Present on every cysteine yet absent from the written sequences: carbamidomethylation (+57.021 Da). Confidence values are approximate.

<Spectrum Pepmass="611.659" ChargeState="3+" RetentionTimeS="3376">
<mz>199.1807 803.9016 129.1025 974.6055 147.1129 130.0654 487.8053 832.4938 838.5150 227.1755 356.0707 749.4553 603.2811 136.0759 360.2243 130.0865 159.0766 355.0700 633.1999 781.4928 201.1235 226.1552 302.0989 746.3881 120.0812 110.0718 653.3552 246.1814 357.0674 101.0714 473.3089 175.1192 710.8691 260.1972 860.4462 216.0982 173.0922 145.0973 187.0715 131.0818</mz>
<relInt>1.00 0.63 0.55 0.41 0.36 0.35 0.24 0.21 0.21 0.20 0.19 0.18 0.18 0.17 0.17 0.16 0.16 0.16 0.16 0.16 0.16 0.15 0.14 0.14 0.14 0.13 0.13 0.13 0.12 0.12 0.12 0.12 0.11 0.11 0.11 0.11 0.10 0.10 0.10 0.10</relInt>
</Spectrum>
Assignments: 147.1129 is y1; 246.1814 is y2; 360.2243 is y3; 473.3089 is y4; 749.4553 is y6; 974.6055 is y8; 487.8053 is y8++; 653.3552 is y11++; 710.8691 is y12++; 746.3881 is y13++; 803.9016 is y14++; 860.4462 is y15++; 227.1755 is b2; 129.1025 is y1-H2O; 130.0865 is y1-NH3; 199.1807 is a2; 159.0766 is N[Deamidated]A-CO internal; 187.0715 is N[Deamidated]A internal; 226.1552 is PK internal; 302.0989 is N[Deamidated]AD internal; 136.0759 is Imm-Y
Candidate peptides:
1. IIN[Deamidated]ADSEDPKYIINVK: almost certain
Species: Homo sapiens; Precursor neutral mass: 1831.955 Da

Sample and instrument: Organism: Homo sapiens. Conditions of this sample: material: bladder tissue; method: LC-MS/MS, Q Exactive HF. For digestion, trypsin was used. Fragmentation | HCD.